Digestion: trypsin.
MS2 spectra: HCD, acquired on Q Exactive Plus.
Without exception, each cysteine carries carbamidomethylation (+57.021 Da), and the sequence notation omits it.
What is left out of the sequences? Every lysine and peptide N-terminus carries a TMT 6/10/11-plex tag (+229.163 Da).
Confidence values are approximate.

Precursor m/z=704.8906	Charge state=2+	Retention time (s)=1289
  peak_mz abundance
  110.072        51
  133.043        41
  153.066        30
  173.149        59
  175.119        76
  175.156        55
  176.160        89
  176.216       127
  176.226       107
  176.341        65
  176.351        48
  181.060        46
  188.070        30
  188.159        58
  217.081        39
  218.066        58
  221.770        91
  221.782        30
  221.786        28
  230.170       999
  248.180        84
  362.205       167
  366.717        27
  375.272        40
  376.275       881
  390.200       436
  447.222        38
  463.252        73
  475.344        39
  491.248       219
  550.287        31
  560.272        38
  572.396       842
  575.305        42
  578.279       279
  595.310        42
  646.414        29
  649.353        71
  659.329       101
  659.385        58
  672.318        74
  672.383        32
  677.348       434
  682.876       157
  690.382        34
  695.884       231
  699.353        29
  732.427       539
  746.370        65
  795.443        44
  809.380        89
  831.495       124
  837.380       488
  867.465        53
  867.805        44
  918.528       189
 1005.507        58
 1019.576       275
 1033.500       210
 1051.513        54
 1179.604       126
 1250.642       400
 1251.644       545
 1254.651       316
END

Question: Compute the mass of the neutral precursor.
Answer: Mass (neutral) 1407.767 Da, computed as (m/z − 1.00728) × 2.

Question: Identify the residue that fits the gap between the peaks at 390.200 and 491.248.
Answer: Observed difference: 101.048. Matching residue: threonine (T). Residue mass: 101.048.

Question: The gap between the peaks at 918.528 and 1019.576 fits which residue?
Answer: That is a gap of 101.048, so it matches threonine (T) (residue mass 101.048).

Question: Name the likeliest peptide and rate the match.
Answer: CTSVCPVK
Reliability: very strong
Not ruled out: none

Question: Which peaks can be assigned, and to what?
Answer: imm(C(cam)) (133.043); whole tag (230.170); a(1) (362.205); y(4)^2 (366.717); y(1) (376.275); b(1) (390.200); a(2) (463.252); y(2) (475.344); b(2) (491.248); a(3) (550.287); b(3)-H2O (560.272); y(3) (572.396); b(3) (578.279); a(4) (649.353); b(4) (677.348); precursor-H2O^2 (695.884); y(4) (732.427); a(5) (809.380); y(5) (831.495); b(5) (837.380); y(6) (918.528); a(7) (1005.507); y(7) (1019.576); b(7) (1033.500)

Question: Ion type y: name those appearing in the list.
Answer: y1, y2, y3, y4, y5, y6 and y7.

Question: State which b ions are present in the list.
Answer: b1, b2, b3, b4, b5 and b7.